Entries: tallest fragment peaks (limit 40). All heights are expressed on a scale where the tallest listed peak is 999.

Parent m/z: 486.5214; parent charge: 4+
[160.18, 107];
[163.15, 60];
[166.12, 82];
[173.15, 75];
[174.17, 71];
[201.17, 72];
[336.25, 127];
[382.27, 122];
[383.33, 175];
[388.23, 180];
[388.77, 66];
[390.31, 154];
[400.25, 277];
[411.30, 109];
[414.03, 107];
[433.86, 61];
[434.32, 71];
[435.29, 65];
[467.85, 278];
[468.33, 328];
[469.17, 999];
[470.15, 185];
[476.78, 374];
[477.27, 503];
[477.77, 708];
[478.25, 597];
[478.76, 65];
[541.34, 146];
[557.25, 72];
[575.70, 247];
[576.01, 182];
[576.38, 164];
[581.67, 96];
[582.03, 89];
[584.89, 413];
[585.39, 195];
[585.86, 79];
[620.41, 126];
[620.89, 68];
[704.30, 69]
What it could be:
- SLNNQFASFIDK[+304.2054]VR [99%]
Molecular formula: C80[13C]7H139N24[15N]O25; Calculated mass: 1942.0579 Da; Precursor error: -0.7 ppm; Share of listed intensity explained: 24%; Cleavages seen: 6 of 13; Protein: Keratin, type II cytoskeletal 1 (KRT1, P04264); Location: 186-199; Neutral mass: 1942.056 Da; Residues the ladder does not order: S1-L2, N3-Q5, I10-R14
Fragment matches: 173.15 = a2 | 201.17 = b2 | 388.23 = b7^2 | 390.31 = y7^3 | 411.30 = b4-H2O or y4^2 | 414.03 = y8^3 | 467.85 = y5^2 | 541.34 = y6^2 | 557.25 = b5 | 582.03 = y12^3 | 584.89 = y7^2 | 620.41 = y8^2 | 704.30 = b6

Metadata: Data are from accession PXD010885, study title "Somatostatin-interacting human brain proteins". Origin (species): Homo sapiens. Conditions of this sample: material: brain frontal lobe extract; clinical group: non-dementia postmortem; extract: streptavidin affinity capture eluate with biotinylated somatostatin peptide baits; mixed baits: SST28, SST14, SST14Δ7–10 control. Digestion of the proteins employed trypsin. Acquisition details: instrument Orbitrap Fusion ETD, fragmentation CID. Low-resolution MS/MS; allow 0.5 m/z on fragment masses.